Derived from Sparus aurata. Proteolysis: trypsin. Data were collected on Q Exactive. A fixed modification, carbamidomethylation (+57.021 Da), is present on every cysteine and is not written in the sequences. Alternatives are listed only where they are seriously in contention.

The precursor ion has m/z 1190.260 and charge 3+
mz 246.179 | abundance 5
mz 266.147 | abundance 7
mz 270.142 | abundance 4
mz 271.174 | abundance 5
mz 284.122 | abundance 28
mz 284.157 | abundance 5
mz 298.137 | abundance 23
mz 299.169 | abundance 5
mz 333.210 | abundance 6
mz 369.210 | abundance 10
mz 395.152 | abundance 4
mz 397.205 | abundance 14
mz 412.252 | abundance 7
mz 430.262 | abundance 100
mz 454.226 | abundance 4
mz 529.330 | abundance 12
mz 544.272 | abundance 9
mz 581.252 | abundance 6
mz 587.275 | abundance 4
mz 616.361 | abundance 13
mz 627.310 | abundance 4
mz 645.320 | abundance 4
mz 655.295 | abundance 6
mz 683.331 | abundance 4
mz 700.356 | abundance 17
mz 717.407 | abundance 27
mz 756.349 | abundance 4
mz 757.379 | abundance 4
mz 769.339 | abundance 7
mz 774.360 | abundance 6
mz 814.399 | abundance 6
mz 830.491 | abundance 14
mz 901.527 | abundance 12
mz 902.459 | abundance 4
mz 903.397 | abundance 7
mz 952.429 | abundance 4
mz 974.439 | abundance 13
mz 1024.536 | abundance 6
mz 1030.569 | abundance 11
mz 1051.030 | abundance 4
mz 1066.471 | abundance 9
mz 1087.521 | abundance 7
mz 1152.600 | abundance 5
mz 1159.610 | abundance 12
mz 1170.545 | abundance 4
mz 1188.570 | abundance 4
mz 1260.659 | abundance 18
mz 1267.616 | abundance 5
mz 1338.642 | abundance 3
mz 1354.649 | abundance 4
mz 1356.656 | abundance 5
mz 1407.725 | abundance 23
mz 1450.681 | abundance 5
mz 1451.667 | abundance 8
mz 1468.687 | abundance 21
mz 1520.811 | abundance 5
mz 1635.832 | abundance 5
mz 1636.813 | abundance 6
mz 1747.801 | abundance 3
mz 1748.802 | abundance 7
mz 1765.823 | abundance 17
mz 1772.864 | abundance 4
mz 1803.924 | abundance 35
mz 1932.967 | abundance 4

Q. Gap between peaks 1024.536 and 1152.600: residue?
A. They sit 128.064 apart, and that matches glutamine (Q) (residue mass 128.059).

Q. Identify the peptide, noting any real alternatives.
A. AAGVSSNIGGPLQDSNPAEPADIFTEEAITSVPSVK - almost certain

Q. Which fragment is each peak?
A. 246.179 -> y2; 333.210 -> y3; 430.262 -> y4; 529.330 -> y5; 616.361 -> y6; 717.407 -> y7; 830.491 -> y8; 901.527 -> y9; 1030.569 -> y10; 1159.610 -> y11; 1260.659 -> y12; 1407.725 -> y13; 1520.811 -> y14; 1635.832 -> y15; 1803.924 -> y17; 902.459 -> y17++; 1932.967 -> y18; 1051.030 -> y20++; 299.169 -> b4; 587.275 -> b7; 700.356 -> b8; 757.379 -> b9; 814.399 -> b10; 1024.536 -> b12; 1152.600 -> b13; 1267.616 -> b14; 1354.649 -> b15; 1468.687 -> b16; 1765.823 -> b19; 412.252 -> y4-H2O; 683.331 -> b8-NH3; 1450.681 -> b16-H2O; 1451.667 -> b16-NH3; 1747.801 -> b19-H2O; 1748.802 -> b19-NH3; 271.174 -> a4; 266.147 -> int. SVP-H2O; 284.122 -> int. PAD; 284.157 -> int. SVP; 298.137 -> int. PAE; 397.205 -> int. PADI; 454.226 -> int. PLQD; 544.272 -> int. PADIF; 581.252 -> int. PAEPAD; 645.320 -> int. PADIFT; 655.295 -> int. PLQDSN

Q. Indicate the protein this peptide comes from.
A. Sorting nexin-1 (SNX1, A0A671VPE9), residues 316 to 351.

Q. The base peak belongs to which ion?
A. The m/z 430.262 peak is y4, meaning the last 4 residues (PSVK), charge 1+.

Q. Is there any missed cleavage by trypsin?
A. No.